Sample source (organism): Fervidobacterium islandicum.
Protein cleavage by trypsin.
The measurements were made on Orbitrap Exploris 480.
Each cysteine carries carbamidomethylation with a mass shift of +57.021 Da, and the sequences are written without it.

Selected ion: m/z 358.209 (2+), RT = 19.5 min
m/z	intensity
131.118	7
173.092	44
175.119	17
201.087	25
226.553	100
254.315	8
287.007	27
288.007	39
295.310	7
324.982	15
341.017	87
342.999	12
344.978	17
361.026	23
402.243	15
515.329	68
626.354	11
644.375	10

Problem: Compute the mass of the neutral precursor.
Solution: 714.403 Da, i.e. (m/z − 1.00728) × 2.

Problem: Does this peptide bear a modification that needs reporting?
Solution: No modification to report.

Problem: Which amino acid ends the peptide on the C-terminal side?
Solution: Glycine [G].

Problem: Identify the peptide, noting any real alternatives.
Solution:
1) AELRLGG - 95%

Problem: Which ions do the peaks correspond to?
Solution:
ion	m/z
y(5)	515.329
a(2)	173.092
b(2)	201.087
y(4)	402.243
y(6)-H2O	626.354
y(6)	644.375

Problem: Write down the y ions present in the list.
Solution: y4, y5 and y6.

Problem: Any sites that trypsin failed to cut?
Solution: Number missed: 1, directly after R4.

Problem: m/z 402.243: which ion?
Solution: The signal at m/z 402.243 is annotated y(4): the last 4 residues (RLGG), charge 1+.